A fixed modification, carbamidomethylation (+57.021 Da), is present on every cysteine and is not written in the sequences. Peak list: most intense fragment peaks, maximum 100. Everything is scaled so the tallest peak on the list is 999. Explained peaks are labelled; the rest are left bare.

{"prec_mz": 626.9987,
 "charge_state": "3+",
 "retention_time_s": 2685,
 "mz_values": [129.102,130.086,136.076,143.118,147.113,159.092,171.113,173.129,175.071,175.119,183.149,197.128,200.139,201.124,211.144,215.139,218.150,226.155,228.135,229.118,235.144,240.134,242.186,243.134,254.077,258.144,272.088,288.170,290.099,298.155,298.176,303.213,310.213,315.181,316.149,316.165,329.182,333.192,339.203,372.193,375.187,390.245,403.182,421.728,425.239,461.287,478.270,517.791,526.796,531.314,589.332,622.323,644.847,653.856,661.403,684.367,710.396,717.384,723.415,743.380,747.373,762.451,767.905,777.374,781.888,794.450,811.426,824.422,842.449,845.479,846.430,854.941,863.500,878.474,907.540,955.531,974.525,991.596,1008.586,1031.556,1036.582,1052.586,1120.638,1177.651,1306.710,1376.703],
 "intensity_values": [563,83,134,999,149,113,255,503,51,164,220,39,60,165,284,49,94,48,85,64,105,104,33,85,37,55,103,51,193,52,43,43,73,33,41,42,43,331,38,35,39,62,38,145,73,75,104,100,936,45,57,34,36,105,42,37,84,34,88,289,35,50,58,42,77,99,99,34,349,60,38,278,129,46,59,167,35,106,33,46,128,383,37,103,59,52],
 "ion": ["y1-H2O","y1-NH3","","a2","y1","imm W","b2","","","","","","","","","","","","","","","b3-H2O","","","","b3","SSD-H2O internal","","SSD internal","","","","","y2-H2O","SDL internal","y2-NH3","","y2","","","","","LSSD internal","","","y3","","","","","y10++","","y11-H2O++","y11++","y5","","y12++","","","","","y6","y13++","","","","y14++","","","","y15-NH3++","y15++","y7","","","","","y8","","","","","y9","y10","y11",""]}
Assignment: GLSSDLEGEKTTSLKWK
Match confidence: secure, 99%
Competing matches: nothing close
Molecular formula: C82H135N21O29
Calculated mass: 1877.9735 Da
Mass error: +0.4 ppm
Intensity explained: 42%
Cleavages seen: 14 of 16
Measured neutral mass: 1877.974 Da
Order taken from the database: G1-L2, S13-L14

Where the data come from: Organism of origin: Homo sapiens. Sample details: clinical group: histologically normal; time: fetal; material: ovary; extract: basic reversed-phase peptide fractionation; method: basic reversed-phase fractionation, LTQ Orbitrap Elite; fraction: 06. Digested with trypsin. Tandem mass spectra were obtained by HCD.